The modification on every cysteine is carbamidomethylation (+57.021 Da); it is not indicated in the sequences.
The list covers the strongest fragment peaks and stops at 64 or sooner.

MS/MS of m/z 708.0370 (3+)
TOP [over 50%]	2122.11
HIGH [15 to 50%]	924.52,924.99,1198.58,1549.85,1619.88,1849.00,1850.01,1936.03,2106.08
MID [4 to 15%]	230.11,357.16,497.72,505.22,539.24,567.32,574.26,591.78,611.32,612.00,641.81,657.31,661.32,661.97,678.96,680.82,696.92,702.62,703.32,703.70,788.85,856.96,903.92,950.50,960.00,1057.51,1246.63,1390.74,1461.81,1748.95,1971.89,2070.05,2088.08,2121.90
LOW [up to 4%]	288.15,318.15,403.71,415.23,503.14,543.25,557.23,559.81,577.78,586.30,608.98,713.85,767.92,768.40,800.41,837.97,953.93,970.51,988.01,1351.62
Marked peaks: {"y2": 230.11, "y8": 924.52, "y13": 1461.81, "y15": 1619.88, "y17": 1849.00, "y17^2+": 924.99, "y18": 1936.03, "b5": 574.26, "b10^2+": 543.25, "b11": 1198.58, "y18-NH3^2+": 960.00, "b3-H2O": 357.16, "b5-NH3": 557.23, "b13-H2O": 1390.74, "p": 2122.11, "y17 isotope": 1850.01}
Peptide matches:
* WSTQASSVTHLPIENLKPN | 0.90
Chemical formula: C94H148N26O30; Matched intensity: 52%; Backbone bonds with an ion: 8 of 18; From protein: Fibronectin type III domain-containing protein 1 (FNDC1, Q4ZHG4); Residues: 1705-1723; Precursor neutral mass: 2121.089 Da; Order taken from the database: T3-Q4, S7-H10, P12-K17, P18-N19

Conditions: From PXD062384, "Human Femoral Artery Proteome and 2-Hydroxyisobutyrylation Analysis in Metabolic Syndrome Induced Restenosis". Origin (species): Homo sapiens. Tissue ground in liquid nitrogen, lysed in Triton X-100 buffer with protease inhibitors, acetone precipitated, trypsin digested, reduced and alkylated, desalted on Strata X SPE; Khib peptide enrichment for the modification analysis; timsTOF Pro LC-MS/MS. Proteins were proteolysed with trypsin. Spectrometer: timsTOF Pro. The software merged each recognised isotope cluster into one peak at charge 1.